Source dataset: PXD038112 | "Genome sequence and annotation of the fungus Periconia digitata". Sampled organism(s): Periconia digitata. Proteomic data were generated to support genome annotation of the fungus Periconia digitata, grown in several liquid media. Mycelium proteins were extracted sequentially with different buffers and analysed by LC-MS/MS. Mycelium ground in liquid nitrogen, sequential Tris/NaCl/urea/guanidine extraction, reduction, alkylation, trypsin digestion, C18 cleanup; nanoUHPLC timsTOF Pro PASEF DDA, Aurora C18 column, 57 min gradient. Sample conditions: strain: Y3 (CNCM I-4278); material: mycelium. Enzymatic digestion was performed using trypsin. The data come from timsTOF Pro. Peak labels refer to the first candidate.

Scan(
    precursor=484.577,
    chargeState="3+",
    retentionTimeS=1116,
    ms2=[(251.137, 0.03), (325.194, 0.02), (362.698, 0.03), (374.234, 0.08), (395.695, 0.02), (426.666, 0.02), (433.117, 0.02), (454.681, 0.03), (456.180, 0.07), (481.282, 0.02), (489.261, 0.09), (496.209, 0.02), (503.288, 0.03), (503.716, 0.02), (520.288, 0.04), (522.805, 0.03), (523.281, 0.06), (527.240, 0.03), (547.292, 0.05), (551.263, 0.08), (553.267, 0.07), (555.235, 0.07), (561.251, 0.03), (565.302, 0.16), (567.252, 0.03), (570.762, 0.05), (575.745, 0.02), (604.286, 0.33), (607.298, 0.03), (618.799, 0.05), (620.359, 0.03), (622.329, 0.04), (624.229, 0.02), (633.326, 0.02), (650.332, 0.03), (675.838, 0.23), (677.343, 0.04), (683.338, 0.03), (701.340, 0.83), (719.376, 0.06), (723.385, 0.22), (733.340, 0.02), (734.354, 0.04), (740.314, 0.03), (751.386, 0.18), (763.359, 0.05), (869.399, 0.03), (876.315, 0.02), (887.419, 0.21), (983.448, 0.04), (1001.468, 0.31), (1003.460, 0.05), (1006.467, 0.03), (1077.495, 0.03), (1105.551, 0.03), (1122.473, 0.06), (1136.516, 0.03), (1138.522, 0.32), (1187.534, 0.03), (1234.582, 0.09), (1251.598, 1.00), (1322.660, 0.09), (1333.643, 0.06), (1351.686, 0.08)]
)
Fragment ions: 374.234 -> y4, 489.261 -> y5, 547.292 -> b5-H2O, 555.235 -> int. PDDGAV, 561.251 -> y10-NH3^2, 565.302 -> b5, 604.286 -> y6, 675.838 -> y12^2, 683.338 -> y7-H2O, 701.340 -> y7, 723.385 -> a6, 734.354 -> b6-NH3, 751.386 -> b6, 869.399 -> y8-H2O, 887.419 -> y8, 983.448 -> y9-H2O, 1001.468 -> y9, 1138.522 -> y10, 1234.582 -> y11-NH3, 1251.598 -> y11, 1333.643 -> y12-NH3
Leading candidate: TVLHNWPDDGAVK
Confidence in the match: secure
Alternatives: none
Mods: none | Calculated monoisotopic mass: 1450.7205 Da | Intensity explained: 73% | Bond coverage: 9 of 12 | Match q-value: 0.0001